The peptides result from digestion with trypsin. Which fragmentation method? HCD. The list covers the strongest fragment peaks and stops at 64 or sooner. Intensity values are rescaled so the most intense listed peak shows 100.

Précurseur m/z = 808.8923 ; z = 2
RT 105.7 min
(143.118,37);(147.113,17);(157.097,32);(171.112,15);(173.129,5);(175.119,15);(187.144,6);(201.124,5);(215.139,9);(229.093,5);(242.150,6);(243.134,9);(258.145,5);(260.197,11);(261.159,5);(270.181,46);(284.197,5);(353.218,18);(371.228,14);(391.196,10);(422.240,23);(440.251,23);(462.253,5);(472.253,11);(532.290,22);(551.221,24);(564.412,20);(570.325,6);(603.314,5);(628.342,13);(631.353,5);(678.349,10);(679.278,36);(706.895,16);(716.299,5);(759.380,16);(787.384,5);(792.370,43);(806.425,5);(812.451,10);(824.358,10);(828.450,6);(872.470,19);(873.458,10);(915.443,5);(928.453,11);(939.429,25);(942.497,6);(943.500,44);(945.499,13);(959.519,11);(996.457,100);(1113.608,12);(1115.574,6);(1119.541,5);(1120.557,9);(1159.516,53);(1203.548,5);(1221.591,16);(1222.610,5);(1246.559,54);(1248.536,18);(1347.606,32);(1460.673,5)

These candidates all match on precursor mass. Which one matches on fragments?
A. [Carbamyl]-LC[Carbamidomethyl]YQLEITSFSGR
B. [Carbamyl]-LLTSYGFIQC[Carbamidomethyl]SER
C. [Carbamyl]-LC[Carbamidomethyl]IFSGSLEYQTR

Final answer: B, [Carbamyl]-LLTSYGFIQC[Carbamidomethyl]SER. For the b and y ions, the match counts are 3 for A, 15 for B and 3 for C.

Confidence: firm, 99%
Matched peaks:
ion	m/z
b1	157.097
y1	175.119
internal LT-28	187.144
internal LT	215.139
internal IQ	242.150
internal FI	261.159
b2	270.181
b3-18	353.218
b3	371.228
y3	391.196
b4-18	440.251
y4	551.221
b5-18	603.314
b6	678.349
y5	679.278
y6	792.370
y7	939.429
y8	996.457
y9	1159.516
y10	1246.559
y11	1347.606
y12	1460.673